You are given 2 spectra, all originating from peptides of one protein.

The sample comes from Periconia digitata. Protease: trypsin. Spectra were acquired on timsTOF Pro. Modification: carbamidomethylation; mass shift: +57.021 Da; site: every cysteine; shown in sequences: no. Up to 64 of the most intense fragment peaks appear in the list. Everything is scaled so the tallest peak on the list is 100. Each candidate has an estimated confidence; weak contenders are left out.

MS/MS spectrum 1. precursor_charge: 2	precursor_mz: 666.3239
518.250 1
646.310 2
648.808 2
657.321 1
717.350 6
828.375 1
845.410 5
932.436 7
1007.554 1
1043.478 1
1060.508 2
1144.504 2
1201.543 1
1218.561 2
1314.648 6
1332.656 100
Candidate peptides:
1) LGTQSQAQDVER: almost certain, 99%
Peaks accounted for:
518.250 1 [y4]
646.310 2 [y5]
648.808 2 [?]
657.321 1 [parent-H2O++]
717.350 6 [y6]
828.375 1 [y7-NH3]
845.410 5 [y7]
932.436 7 [y8]
1007.554 1 [?]
1043.478 1 [y9-NH3]
1060.508 2 [y9]
1144.504 2 [y10-NH3]
1201.543 1 [y11-NH3]
1218.561 2 [y11]
1314.648 6 [?]
1332.656 100 [?]

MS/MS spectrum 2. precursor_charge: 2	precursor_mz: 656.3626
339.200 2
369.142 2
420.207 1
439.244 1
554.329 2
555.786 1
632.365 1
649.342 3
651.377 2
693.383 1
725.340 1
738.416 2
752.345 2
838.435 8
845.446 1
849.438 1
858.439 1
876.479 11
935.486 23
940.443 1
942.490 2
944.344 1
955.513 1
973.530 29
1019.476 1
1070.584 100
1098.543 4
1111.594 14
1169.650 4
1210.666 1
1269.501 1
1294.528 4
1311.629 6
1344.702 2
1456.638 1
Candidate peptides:
1) AAVPPPFLVSEGK: almost certain, 99%
Peaks accounted for:
339.200 2 [b4]
369.142 2 [?]
420.207 1 [y4]
439.244 1 [?]
554.329 2 [internal-PPFLV]
555.786 1 [?]
632.365 1 [y6]
649.342 3 [?]
651.377 2 [?]
693.383 1 [?]
725.340 1 [?]
738.416 2 [?]
752.345 2 [?]
838.435 8 [?]
845.446 1 [?]
849.438 1 [?]
858.439 1 [?]
876.479 11 [y8]
935.486 23 [?]
940.443 1 [?]
942.490 2 [?]
944.344 1 [?]
955.513 1 [y9-H2O]
973.530 29 [y9]
1019.476 1 [?]
1070.584 100 [y10]
1098.543 4 [?]
1111.594 14 [?]
1169.650 4 [y11]
1210.666 1 [?]
1269.501 1 [?]
1294.528 4 [?]
1311.629 6 [?]
1344.702 2 [?]
1456.638 1 [?]

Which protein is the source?
Peptide transporter PTR2-A (PDIGIT_LOCUS1257, A0A9W4U4Y9).

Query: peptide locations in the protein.
AAVPPPFLVSEGK (31-43), LGTQSQAQDVER (600-611).

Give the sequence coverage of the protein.
Coverage: 25 of 639 residues, 4%.